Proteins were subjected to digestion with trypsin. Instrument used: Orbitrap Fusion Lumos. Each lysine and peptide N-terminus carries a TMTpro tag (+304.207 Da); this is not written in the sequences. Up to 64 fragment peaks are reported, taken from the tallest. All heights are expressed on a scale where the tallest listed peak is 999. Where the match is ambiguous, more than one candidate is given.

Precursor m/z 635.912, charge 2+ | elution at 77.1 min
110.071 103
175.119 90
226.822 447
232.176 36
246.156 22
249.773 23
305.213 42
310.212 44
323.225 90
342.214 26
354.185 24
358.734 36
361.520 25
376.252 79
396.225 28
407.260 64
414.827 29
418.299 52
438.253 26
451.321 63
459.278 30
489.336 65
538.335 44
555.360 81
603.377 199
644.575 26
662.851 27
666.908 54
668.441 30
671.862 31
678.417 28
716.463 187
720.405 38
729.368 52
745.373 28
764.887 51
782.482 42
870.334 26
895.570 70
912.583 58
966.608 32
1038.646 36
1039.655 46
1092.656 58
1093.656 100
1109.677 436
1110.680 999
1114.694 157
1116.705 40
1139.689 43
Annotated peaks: 175.12 y1, 246.16 y2, 555.36 y5, 668.44 y6, 782.48 y7, 895.57 y8, 376.25 b1, 489.34 b2, 603.38 b3, 716.46 b4, 912.58 b6, 342.21 y3-NH3, 538.34 y5-NH3, 310.21 int(LPV), 305.21 cleaved tag
Top hit: ALNLPVLAR
Conf.: 0.99
PTMs: only the fixed ones
Calculated monoisotopic mass: 1269.8093 Da
Intensity explained: 24%
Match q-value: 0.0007
Measured neutral mass: 1269.809 Da